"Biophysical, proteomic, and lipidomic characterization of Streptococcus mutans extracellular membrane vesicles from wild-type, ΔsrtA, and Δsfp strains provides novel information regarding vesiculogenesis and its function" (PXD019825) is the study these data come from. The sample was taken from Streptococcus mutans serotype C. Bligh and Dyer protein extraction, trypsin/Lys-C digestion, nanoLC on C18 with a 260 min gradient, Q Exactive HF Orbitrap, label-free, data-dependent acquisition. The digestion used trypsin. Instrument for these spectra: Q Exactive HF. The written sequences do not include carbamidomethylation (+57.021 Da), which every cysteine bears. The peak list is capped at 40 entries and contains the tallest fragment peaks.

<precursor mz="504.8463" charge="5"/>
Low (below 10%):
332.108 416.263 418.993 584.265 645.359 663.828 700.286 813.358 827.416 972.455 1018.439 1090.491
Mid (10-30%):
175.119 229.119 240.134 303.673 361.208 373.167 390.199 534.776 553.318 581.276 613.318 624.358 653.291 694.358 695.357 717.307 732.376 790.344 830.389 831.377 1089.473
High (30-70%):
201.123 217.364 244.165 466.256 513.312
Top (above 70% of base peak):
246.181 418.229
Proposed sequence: KEDQTDIAAMKEHYQSGGLGDVK (90%)
Molecular formula: C106H170N30O39S; Calculated monoisotopic mass: 2519.1962 Da; Precursor error: -0.4 ppm; Intensity explained: 49%; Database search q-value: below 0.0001; Protein's organism: Streptococcus mutans; Neutral mass: 2519.195 Da; Order taken from the database: K1-D3, Q4-D6, M10-Q15, G17-L19, V22-K23
Assigned peaks:
* 201.123 = int. DI-CO
* 229.119 = int. DI
* 240.134 = b(2)-H2O+
* 246.181 = y(2)+
* 361.208 = y(3)+
* 373.167 = b(3)+
* 418.229 = y(4)+
* 513.312 = y(5)-H2O+
* 584.265 = b(5)-H2O+
* 645.359 = y(7)+
* 700.286 = b(6)-NH3+
* 717.307 = b(6)+
* 732.376 = y(8)+
* 813.358 = b(7)-NH3+
* 830.389 = b(7)+
* 972.455 = b(9)+